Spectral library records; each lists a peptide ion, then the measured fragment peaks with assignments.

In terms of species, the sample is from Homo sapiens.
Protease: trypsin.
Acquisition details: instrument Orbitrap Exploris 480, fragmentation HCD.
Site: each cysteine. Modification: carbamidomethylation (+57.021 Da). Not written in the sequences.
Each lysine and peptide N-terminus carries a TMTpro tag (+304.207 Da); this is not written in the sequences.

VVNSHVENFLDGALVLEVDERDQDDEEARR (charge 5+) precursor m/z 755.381
<peaks>
110.071; 60.8 = imm(H)
120.081; 29.1 = imm(F)
136.076; 21.7
175.119; 39.3 = y(1)
182.081; 10.3
185.165; 7.3 = LV-CO internal
201.087; 11.0 = EA internal
201.123; 6.5 = VE-CO internal
213.160; 5.8 = LV internal
229.119; 5.7 = VE internal
230.170; 13.9
234.124; 6.3
244.093; 12.7 = EN internal
286.140; 7.8 = LDG internal
300.119; 35.0
305.214; 12.0 = tag ion
316.114; 7.6
330.674; 9.2 = y(5)²⁺
388.188; 9.7 = y(6)²⁺
388.288; 10.5
404.282; 8.7 = b(1)
407.248; 28.8
412.241; 7.2 = b(5)-H2O²⁺
421.246; 31.3 = b(5)²⁺
429.161; 100.0
451.320; 29.8
470.779; 10.1 = b(6)²⁺
473.546; 12.0 = y(11)³⁺
483.317; 9.8
509.731; 6.1 = y(8)²⁺
528.230; 40.0
529.233; 74.7 = ERDQ internal
535.301; 17.0 = b(7)²⁺
562.351; 7.4
592.322; 24.8 = b(8)²⁺
617.393; 10.7 = b(3)
651.859; 11.2
660.340; 7.3 = y(5)
665.857; 31.3 = b(9)²⁺
676.367; 10.3
676.870; 12.2
686.417; 8.2 = b(4)-H2O
700.810; 6.4 = y(11)-H2O²⁺
701.305; 9.9 = y(11)-NH3²⁺
704.426; 31.4 = b(4)
709.815; 11.8 = y(11)²⁺
716.936; 6.2
718.478; 7.4
732.909; 13.5
733.411; 15.9
775.367; 8.9 = y(6)
779.912; 8.5 = b(11)²⁺
808.424; 22.6 = b(12)²⁺
838.477; 11.3
843.941; 19.5 = b(13)²⁺
872.877; 6.0 = y(14)-NH3²⁺
881.384; 9.5 = y(14)²⁺
907.910; 6.1
919.518; 5.7
929.415; 9.7 = y(15)-NH3²⁺
937.925; 13.3 = y(15)²⁺
978.951; 7.1 = y(16)-NH3²⁺
987.464; 13.8 = y(16)²⁺
1165.540; 6.2 = y(20)²⁺
</peaks>
Probability correct: 99%

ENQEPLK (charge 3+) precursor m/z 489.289
<peaks>
110.071; 6.1
115.050; 10.0
115.087; 19.8
120.081; 23.1
158.092; 4.6
175.119; 15.5
181.097; 4.7
183.149; 30.5 = PL-CO internal
190.053; 20.7
203.635; 6.6
209.092; 5.4
211.144; 5.4 = PL internal
217.632; 6.5
226.082; 22.2
226.119; 12.0
230.170; 26.1
241.082; 14.4
243.109; 4.3 = NQ internal
243.138; 5.0
265.648; 8.0
274.654; 18.8
274.690; 4.0
276.134; 5.2
283.167; 7.5
284.656; 5.8
305.080; 30.4
305.214; 62.1 = tag ion
306.159; 4.3
321.165; 3.9
322.241; 4.5
331.232; 12.4 = y(3)²⁺
337.114; 8.2
340.172; 10.7
388.288; 7.4
403.175; 4.9
406.262; 11.0 = a(1)
420.204; 9.6
420.241; 47.7
434.257; 86.9 = b(1)
437.268; 19.3
450.317; 4.8
451.284; 4.8
451.320; 100.0 = y(1)
485.268; 7.9
520.305; 20.4 = a(2)
530.292; 5.6 = b(2)-H2O
531.234; 6.1
531.273; 17.7 = b(2)-NH3
547.294; 5.2
548.261; 17.5
548.299; 96.6 = b(2)
548.371; 4.2
564.404; 51.5 = y(2)
565.326; 25.7
641.322; 3.9
648.363; 19.7 = a(3)
659.332; 6.9 = b(3)-NH3
661.457; 67.3 = y(3)
676.358; 44.9 = b(3)
695.329; 36.3
777.406; 8.6 = a(4)
805.401; 15.4 = b(4)
806.357; 19.3
823.388; 8.9
</peaks>
Probability correct: 98%